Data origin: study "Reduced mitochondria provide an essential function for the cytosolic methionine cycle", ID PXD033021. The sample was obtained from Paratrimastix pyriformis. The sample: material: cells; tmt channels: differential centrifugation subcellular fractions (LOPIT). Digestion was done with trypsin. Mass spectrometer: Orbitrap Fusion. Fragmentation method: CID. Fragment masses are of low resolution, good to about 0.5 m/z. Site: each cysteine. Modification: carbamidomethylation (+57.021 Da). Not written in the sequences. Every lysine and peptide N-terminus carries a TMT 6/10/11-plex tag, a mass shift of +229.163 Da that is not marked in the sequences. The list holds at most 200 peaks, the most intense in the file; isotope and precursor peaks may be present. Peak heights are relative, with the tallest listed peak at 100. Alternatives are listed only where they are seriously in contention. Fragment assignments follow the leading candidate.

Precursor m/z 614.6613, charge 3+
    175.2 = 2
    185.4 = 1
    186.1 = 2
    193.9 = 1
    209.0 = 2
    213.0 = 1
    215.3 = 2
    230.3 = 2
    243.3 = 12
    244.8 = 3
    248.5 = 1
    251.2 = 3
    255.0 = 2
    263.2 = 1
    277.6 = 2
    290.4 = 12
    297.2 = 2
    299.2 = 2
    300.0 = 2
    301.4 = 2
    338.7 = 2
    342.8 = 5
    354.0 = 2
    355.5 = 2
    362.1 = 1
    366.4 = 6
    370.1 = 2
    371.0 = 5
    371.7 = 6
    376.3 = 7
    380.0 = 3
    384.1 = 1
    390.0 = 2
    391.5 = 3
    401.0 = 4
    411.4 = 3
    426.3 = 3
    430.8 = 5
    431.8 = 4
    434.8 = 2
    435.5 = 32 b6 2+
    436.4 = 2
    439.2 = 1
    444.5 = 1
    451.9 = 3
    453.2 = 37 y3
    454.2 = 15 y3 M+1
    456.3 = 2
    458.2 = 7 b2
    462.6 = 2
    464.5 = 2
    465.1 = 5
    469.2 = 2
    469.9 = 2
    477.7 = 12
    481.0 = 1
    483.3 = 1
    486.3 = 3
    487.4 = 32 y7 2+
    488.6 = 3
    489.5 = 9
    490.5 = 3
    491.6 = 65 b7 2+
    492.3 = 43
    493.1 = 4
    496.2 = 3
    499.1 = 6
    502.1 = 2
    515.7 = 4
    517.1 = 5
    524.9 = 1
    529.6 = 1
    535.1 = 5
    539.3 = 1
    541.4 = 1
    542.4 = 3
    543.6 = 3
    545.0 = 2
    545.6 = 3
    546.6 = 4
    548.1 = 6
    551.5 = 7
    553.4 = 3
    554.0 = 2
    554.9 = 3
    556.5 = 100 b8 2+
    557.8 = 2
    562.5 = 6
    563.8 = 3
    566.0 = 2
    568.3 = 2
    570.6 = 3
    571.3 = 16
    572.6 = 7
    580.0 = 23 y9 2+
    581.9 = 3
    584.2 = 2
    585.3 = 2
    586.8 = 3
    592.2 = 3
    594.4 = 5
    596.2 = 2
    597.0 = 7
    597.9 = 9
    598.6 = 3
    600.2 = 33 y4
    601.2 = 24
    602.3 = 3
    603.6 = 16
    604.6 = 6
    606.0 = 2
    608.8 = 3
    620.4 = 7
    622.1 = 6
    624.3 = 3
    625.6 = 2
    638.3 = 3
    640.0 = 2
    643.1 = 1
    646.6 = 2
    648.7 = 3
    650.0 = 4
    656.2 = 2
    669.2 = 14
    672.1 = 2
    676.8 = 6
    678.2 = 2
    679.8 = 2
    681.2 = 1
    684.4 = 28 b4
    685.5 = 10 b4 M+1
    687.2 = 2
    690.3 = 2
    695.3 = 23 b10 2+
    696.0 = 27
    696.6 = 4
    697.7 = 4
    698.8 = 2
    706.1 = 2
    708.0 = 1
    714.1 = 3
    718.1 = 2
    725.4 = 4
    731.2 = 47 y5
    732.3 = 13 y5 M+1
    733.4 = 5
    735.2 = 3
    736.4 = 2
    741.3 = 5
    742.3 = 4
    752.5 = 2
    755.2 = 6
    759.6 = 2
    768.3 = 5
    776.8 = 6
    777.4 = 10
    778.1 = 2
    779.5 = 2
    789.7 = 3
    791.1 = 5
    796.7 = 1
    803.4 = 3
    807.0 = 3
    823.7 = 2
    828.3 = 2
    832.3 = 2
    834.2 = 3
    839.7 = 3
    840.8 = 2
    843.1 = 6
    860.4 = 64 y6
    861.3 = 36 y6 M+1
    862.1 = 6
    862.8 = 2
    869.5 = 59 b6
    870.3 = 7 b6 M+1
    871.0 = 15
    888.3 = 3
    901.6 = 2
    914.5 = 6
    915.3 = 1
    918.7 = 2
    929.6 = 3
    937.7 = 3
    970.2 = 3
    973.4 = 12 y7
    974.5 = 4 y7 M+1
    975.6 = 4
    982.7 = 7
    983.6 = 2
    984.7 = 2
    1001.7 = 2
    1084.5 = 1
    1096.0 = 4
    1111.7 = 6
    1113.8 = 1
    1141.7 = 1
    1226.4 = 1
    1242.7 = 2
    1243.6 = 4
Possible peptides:
1) VELLGQIEMFYDR (99%)
Formula: C81[13C]4H133N18[15N]O24S
Calculated monoisotopic mass: 1840.9596 Da
Precursor error: +1.3 ppm
Share of listed intensity explained: 47%
Bonds covered: 7 of 12
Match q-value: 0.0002
From protein: Vacuolar protein sorting 26 (Vps26) (PAPYR_9105, A0ABQ8U997)
Species: Paratrimastix pyriformis
Neutral mass: 1840.962 Da
Order taken from the database: V1-E2, G5-Q6, Y11-R13